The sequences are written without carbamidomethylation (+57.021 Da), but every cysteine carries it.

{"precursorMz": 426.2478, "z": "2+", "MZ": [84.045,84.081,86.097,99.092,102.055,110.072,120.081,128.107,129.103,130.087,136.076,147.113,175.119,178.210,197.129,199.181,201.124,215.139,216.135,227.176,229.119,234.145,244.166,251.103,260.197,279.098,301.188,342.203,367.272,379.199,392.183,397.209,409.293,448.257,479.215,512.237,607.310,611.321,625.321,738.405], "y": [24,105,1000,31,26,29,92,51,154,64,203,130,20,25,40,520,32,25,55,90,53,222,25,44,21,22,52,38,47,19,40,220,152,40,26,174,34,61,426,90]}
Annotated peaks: 147.113 y1 | 234.145 y2 | 397.209 y3 | 512.237 y4 | 625.321 y5 | 738.405 y6 | 227.176 b2 | 129.103 y1-H2O | 130.087 y1-NH3 | 216.135 y2-H2O | 379.199 y3-H2O | 607.310 y5-H2O | 199.181 a2 | 201.124 internal IN(+0.98)-CO | 229.119 internal IN(+0.98) | 251.103 internal YS | 279.098 internal N(+0.98)Y | 342.203 internal LIN(+0.98) | 392.183 internal IN(+0.98)Y | 479.215 internal IN(+0.98)YS | 84.081 K-NH3 immonium | 86.097 L/I immonium | 136.076 Y immonium
Proposed sequence: ILIN(+0.98)YSK
How sure: confident
Runners-up: nothing close
Modified residues: deamidation on N4; Elemental formula: C40H66N8O12; Monoisotopic mass: 850.4800 Da; Precursor error: +1.2 ppm; Neutral mass: 850.481 Da; Order not shown by the fragments: none

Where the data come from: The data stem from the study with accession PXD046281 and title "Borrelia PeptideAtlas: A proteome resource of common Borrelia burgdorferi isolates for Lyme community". The sample comes from Borreliella burgdorferi. Sample details: run type: fraction series; strain: B31-5A4; extract: total proteome, high pH reversed-phase fractionation; fraction: fraction 1.